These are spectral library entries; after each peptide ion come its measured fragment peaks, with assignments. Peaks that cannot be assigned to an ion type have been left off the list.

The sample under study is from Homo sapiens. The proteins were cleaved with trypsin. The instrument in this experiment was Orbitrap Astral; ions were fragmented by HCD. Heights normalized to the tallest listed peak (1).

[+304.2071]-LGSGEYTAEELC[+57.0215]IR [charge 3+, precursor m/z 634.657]
136.0758, 1.00 [imm(Y)]
175.1181, 0.26 [y1]
201.0861, 0.06 [internal-AE]
288.2034, 0.07 [y2]
390.3018, 0.07 [a1]
418.2980, 0.25 [b1]
431.2036, 0.14 [y3-NH3]
448.2343, 0.05 [y3]
475.3221, 0.07 [b2]
561.3162, 0.25 [y4]
562.3552, 0.12 [b3]
601.3568, 0.05 [b4-H2O]
619.3735, 0.42 [b4]
690.3552, 0.45 [y5]
720.4251, 0.09 [a5]
748.4141, 0.77 [b5]
802.3746, 0.05 [y6-NH3]
819.4001, 0.63 [y6]
890.4360, 0.44 [y7]
911.4882, 0.13 [b6]
991.4871, 0.20 [y8]
994.5156, 0.12 [b7-H2O]
Confidence: 0.99

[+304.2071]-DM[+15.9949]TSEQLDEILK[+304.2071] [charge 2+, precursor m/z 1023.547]
392.2470, 0.20 [a1]
420.2439, 0.12 [b1]
451.3177, 0.84 [y1]
564.4025, 0.14 [y2]
567.2787, 0.13 [b2]
604.3259, 0.15 [b3-CH4SO]
788.5157, 0.21 [y4-H2O]
806.5358, 0.40 [y4]
820.3956, 0.20 [b5-CH4SO]
948.4514, 0.47 [b6-CH4SO]
991.5503, 1.00 [p-CH4SO(2+)]
1012.4475, 0.21 [b6]
1482.6871, 0.11 [b10]
1595.7665, 0.14 [b11]
Confidence: 0.99

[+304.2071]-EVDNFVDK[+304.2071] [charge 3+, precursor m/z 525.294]
120.0802, 1.00 [imm(F)]
215.1029, 0.02 [internal-VD]
230.0766, 0.04 [internal-DN]
283.6775, 0.02 [y2(2+)]
305.2125, 0.04 [whole tag]
329.1446, 0.02 [internal-VDN]
333.2076, 0.02 [y3(2+)]
406.2614, 0.04 [a1]
434.2546, 0.24 [b1]
451.3191, 0.29 [y1]
533.3244, 0.21 [b2]
548.3328, 0.03 [y2-H2O]
566.3468, 0.99 [y2]
648.3522, 0.39 [b3]
665.4144, 0.22 [y3]
734.4000, 0.09 [a4]
744.3876, 0.03 [b4-H2O]
762.3933, 0.74 [b4]
881.4647, 0.06 [a5]
909.4598, 0.10 [b5]
Confidence: 0.99

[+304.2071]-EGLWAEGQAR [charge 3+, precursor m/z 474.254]
112.0866, 0.03 [imm(R-NH3)]
158.0928, 0.04 [y1-NH3]
159.0913, 1.00 [imm(W)]
173.0909, 0.04 [internal-AE-CO]
175.1186, 0.14 [y1]
186.0867, 0.09 [internal-GQ]
201.0864, 0.10 [internal-AE]
229.1304, 0.04 [y2-NH3]
246.1546, 0.04 [y2]
305.2146, 0.03 [whole tag]
357.1920, 0.02 [y3-NH3]
386.1691, 0.02 [internal-AEGQ]
414.2072, 0.02 [y4-NH3]
431.2334, 0.28 [y4]
434.2570, 0.16 [b1]
491.2787, 0.51 [b2]
542.2689, 0.08 [y5-H2O]
543.2498, 0.02 [y5-NH3]
560.2768, 0.44 [y5]
576.3686, 0.38 [a3]
604.3610, 0.46 [b3]
613.3032, 0.03 [y6-H2O]
614.2891, 0.03 [y6-NH3]
631.3132, 0.60 [y6]
790.4440, 0.16 [b4]
817.3943, 0.05 [y7]
861.4714, 0.03 [b5]
Confidence: 0.99

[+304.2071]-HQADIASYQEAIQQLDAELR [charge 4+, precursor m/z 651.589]
136.0751, 0.71 [imm(Y)]
175.1186, 0.21 [y1]
285.6703, 0.12 [b2(2+)]
288.2016, 0.39 [y2]
292.1306, 0.12 [internal-YQ]
378.7012, 0.94 [b4(2+)]
413.7215, 0.11 [y7-H2O(2+)]
417.2481, 0.17 [y3]
435.2412, 0.33 [b5(2+)]
442.2710, 0.28 [b1]
470.7593, 0.57 [b6(2+)]
477.7496, 0.20 [y8-H2O(2+)]
488.2796, 0.28 [y4]
505.2719, 1.00 [b7-H2O(2+)]
514.2758, 0.74 [b7(2+)]
586.8044, 0.26 [b8-H2O(2+)]
603.3079, 0.38 [y5]
659.8401, 0.39 [b9(2+)]
716.3964, 0.29 [y6]
724.3538, 0.20 [b10(2+)]
756.3956, 0.29 [b4]
759.8757, 0.12 [b11(2+)]
844.4520, 0.41 [y7]
869.4837, 0.28 [b5]
940.5125, 0.12 [b6]
955.4880, 0.27 [y8-NH3]
972.5101, 0.33 [y8]
1009.5394, 0.14 [b7-H2O]
1085.5906, 0.22 [y9]
1734.8416, 0.14 [y15]
Confidence: 0.99